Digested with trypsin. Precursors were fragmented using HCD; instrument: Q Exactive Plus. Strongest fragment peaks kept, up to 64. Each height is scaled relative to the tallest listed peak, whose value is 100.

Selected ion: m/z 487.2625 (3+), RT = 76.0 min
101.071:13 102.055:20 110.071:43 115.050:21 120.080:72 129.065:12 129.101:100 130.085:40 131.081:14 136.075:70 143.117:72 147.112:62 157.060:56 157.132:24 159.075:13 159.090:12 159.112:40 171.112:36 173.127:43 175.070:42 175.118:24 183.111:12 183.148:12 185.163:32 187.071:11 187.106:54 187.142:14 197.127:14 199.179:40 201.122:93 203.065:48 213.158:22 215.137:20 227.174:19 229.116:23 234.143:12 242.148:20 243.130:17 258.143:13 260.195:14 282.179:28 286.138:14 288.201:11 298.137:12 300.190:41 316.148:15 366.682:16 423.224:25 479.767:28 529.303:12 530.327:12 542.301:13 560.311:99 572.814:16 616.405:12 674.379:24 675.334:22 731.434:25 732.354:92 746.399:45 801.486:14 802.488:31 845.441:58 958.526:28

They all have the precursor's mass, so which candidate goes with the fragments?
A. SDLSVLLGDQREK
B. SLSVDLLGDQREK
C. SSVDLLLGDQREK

Answer A: SDLSVLLGDQREK.

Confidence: almost certain, 99%
Annotated peaks: 101.071 -> imm. Q, 102.055 -> imm. E, 129.101 -> y1-H2O, 130.085 -> y1-NH3, 147.112 -> y1, 175.070 -> a2, 203.065 -> b2, 258.143 -> y2-H2O, 282.179 -> int LSV-H2O, 286.138 -> int LGD, 298.137 -> b3-H2O, 300.190 -> int LSV, 316.148 -> b3, 366.682 -> y6++, 423.224 -> y7++, 479.767 -> y8++, 529.303 -> y9++, 542.301 -> y4-H2O, 560.311 -> y4, 572.814 -> y10++, 675.334 -> y5, 732.354 -> y6, 845.441 -> y7, 958.526 -> y8